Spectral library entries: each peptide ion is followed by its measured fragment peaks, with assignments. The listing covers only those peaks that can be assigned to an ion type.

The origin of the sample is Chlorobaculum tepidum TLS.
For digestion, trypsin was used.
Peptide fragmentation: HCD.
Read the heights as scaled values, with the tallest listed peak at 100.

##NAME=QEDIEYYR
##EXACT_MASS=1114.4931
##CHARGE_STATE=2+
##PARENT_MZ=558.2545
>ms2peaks
201.123(23) (int(DI-CO))
229.118(4) (int(DI))
230.113(12) (a2)
240.098(17) (b2-H2O)
241.082(18) (b2-NH3)
243.134(3) (int(IE))
245.077(2) (int(ED))
258.108(5) (b2)
293.113(3) (int(EY))
321.156(14) (y2-NH3)
338.182(21) (y2)
355.125(20) (b3-H2O)
356.109(15) (b3-NH3)
358.162(3) (int(EDI))
468.209(5) (b4-H2O)
469.194(5) (b4-NH3)
484.219(6) (y3-NH3)
501.245(57) (y3)
521.226(2) (int(DIEY))
549.249(92) (prec-H2O++)
597.251(9) (b5-H2O)
612.277(14) (y4-H2O)
613.261(2) (y4-NH3)
630.288(100) (y4)
743.372(41) (y5)
760.314(6) (b6-H2O)
841.375(3) (y6-NH3)
858.399(73) (y6)
969.430(2) (y7-H2O)
987.441(15) (y7)
Chance of being right: 0.99

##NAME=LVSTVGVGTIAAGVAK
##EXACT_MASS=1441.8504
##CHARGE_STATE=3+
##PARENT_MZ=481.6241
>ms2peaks
185.165(100) (a2)
187.144(12) (int(TI-CO))
189.087(13) (int(ST))
197.129(9) (int(TI-H2O))
200.103(7) (int(AAG))
200.139(8) (y2-H2O)
201.124(30) (y2-NH3)
213.160(46) (b2)
215.140(7) (int(TI))
218.150(27) (y2)
228.135(9) (int(AGV))
282.182(5) (b3-H2O)
299.172(16) (int(AAGV))
317.219(5) (y3)
345.178(16) (int(STVG))
374.241(29) (y4)
383.230(19) (b4-H2O)
385.232(5) (y9-H2O++)
445.278(40) (y5)
516.316(80) (y6)
539.321(9) (b6-H2O)
557.329(6) (b6)
629.401(29) (y7)
730.447(9) (y8)
769.458(27) (y9-H2O)
787.470(27) (y9)
796.460(6) (b9-H2O)
868.531(9) (y10-H2O)
925.550(29) (y11-H2O)
943.562(12) (y11)
1024.623(9) (y12-H2O)
Chance of being right: 0.99

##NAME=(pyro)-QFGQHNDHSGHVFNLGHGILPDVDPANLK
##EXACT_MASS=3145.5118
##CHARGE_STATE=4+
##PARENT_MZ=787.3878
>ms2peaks
195.087(13) (int(GH))
213.087(22) (int(PD))
260.196(8) (y2)
283.140(22) (int(PAN))
374.240(10) (y3)
396.224(13) (int(PANL))
427.182(33) (int(PDVD))
428.250(9) (y4-NH3)
484.756(13) (y9++)
542.330(100) (y5)
581.247(11) (b5)
614.748(25) (b11++)
632.616(18) (b17+++)
632.950(23) (b17+++ M+1)
651.623(41) (b18+++)
651.957(68) (b18+++ M+1)
657.357(9) (y6)
664.285(15) (b12++)
695.289(8) (b6)
737.817(7) (b13++)
756.425(10) (y7)
794.838(23) (b14++)
795.339(24) (b14++ M+1)
810.317(20) (b7)
851.381(12) (b15++)
870.887(8) (b16-H2O++)
871.454(10) (y8)
879.890(54) (b16++)
947.375(8) (b8)
968.506(60) (y9)
976.932(18) (b18++)
1033.473(10) (b19++)
1081.591(11) (y10)
1091.428(10) (b10)
Chance of being right: 0.99

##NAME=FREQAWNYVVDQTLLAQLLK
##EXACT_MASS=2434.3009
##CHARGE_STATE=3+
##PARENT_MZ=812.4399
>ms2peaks
197.129(8) (int(TL-H2O))
200.103(12) (int(QA))
215.102(6) (int(VD))
215.139(12) (int(TL))
227.176(10) (int(LL))
242.150(8) (int(QL))
244.093(7) (int(DQ))
250.119(11) (int(NY-CO))
260.197(19) (y2)
278.113(10) (int(NY))
301.129(10) (int(WN))
313.187(29) (int(LAQ))
327.130(12) (int(DQT-H2O))
345.139(9) (int(DQT))
373.282(18) (y3)
377.181(9) (int(NYV))
409.701(8) (b6++)
426.272(12) (int(LLAQ))
466.722(8) (b7++)
483.327(6) (y4-H2O)
484.313(10) (y4-NH3)
501.340(18) (y4)
539.742(10) (b8-NH3++)
548.254(38) (b8++)
572.377(32) (y5)
604.321(9) (a5)
632.316(25) (b5)
685.459(38) (y6)
790.394(7) (a6)
798.545(25) (y7)
818.394(26) (b6)
899.593(23) (y8)
932.436(100) (b7)
1010.620(14) (y9-NH3)
1027.653(13) (y9)
1067.506(58) (a8)
1095.500(67) (b8)
1125.654(9) (y10-NH3)
1142.677(31) (y10)
1166.575(37) (a9)
1194.569(48) (b9)
1241.745(29) (y11)
1265.640(8) (a10)
1293.636(18) (b10)
1408.663(19) (b11)
Chance of being right: 0.99

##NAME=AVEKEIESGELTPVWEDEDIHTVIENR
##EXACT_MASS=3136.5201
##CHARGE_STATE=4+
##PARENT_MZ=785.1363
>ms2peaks
187.072(17) (int(GE))
197.129(63) (int(PV))
201.124(13) (int(TV))
215.139(22) (int(LT))
240.135(37) (int(EK-H2O))
258.145(17) (int(EK))
274.103(20) (int(ESG))
289.163(53) (y2)
383.207(14) (int(PVW))
387.188(16) (int(EKE))
418.205(21) (y3)
431.156(13) (int(WED))
434.736(18) (y7++)
484.254(17) (int(TPVW))
531.290(44) (y4)
539.283(13) (b5-H2O)
557.295(35) (b5)
613.318(18) (y10++)
617.971(15) (y15+++)
630.358(46) (y5)
670.380(20) (b6)
731.407(100) (y6)
735.343(17) (y12++)
735.851(20) (y12++ M+1)
799.424(17) (b7)
819.382(17) (y13-H2O++)
819.879(44) (y13-NH3++)
828.390(67) (y13++)
868.468(91) (y7)
877.923(13) (y14++)
886.451(14) (b8)
917.443(13) (y15-H2O++)
926.452(24) (y15++)
943.476(21) (b9)
981.551(44) (y8)
1044.521(16) (a10)
1054.510(13) (b10-H2O)
1072.521(77) (b10)
1096.585(33) (y9)
1225.625(22) (y10)
1340.651(41) (y11)
1451.680(13) (y12-H2O)
1469.691(40) (y12)
1655.778(29) (y13)
Chance of being right: 0.99